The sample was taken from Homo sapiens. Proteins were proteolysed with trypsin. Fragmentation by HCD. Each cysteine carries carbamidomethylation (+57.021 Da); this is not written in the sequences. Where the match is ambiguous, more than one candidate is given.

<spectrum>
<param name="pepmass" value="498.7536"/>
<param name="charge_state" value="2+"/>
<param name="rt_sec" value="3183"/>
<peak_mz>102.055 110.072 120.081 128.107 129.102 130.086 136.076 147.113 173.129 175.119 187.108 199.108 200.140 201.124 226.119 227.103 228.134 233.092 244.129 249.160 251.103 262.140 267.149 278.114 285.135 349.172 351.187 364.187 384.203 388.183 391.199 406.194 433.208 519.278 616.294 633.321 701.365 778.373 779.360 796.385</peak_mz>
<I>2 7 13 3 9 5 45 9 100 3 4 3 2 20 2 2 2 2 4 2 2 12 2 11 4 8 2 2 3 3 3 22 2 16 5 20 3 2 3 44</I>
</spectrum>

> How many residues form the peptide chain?
9 residues long.

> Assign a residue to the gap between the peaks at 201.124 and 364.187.
gap=163.063; residue=tyrosine (Y); residue mass=163.063

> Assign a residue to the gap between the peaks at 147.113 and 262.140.
That is a gap of 115.027, so it matches asparagine (N) with deamidation (residue mass 115.027).

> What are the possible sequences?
{"SLYNLGSN(deam)K": "very strong"}

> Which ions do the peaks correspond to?
y1 at 147.113, y2 at 262.140, y3 at 349.172, y4 at 406.194, y5 at 519.278, y6 at 633.321, y7 at 796.385, b2 at 201.124, b3 at 364.187, y1-H2O at 129.102, y1-NH3 at 130.086, y2-H2O at 244.129, y4-H2O at 388.183, y6-NH3 at 616.294, y7-H2O at 778.373, y7-NH3 at 779.360, a2 at 173.129, NL-CO internal at 200.140, NL internal at 228.134, YN internal at 278.114, LYN internal at 391.199, imm. Y at 136.076

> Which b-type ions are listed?
b2 and b3.

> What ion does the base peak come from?
m/z: 173.129 | Ion: a2 | Description: the first 2 residues (SL), charge 1+, minus CO

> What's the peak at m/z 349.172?
The peak at m/z 349.172 is assigned to y3, which represents the last 3 residues (SNK), charge 1+.

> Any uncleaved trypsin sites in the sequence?
No missed cleavages.